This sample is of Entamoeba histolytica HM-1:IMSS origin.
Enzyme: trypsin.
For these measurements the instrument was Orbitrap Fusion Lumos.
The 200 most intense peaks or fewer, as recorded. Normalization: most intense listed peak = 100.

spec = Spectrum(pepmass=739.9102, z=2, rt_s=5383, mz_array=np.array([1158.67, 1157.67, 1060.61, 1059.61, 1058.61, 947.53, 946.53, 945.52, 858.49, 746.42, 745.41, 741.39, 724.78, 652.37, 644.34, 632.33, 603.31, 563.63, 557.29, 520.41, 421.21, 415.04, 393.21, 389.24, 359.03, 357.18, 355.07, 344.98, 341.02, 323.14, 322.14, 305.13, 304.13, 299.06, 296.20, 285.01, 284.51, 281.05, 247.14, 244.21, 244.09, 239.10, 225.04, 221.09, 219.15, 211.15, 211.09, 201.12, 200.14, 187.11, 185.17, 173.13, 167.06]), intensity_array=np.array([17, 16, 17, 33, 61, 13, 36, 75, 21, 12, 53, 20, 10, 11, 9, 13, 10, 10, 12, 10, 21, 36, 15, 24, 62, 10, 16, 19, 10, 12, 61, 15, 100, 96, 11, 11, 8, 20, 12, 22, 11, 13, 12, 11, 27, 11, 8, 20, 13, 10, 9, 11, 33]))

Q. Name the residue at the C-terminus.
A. Lysine [K].

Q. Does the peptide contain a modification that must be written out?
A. No, none to report.

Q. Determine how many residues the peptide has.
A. A total of 13 residues.

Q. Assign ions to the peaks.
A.
y3+ +LEK 389.24
y5+ +NE 632.33
y6+ +L 745.41
y7+ +I 858.49
y8+ +S 945.52
y9+ +L 1058.61
y10+ +V 1157.67
b3+ +SSF 322.14
b4+ +V 421.21
b3-H2O+ 304.13
b6-H2O+ 603.31
a4+ 393.21
internal-LS-CO 173.13
internal-LS 201.12
internal-FV-CO 219.15
internal-NE 244.09
internal-FV 247.14
internal-LNE 357.18
b3-H2O+ M+1 305.13
b3+ M+1 323.14
y6+ M+1 746.42
y8+ M+1 946.53
y8+ M+2 947.53
y9+ M+1 1059.61
y10+ M+1 1158.67

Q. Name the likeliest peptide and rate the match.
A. SSFVLSILNELEK [0.99]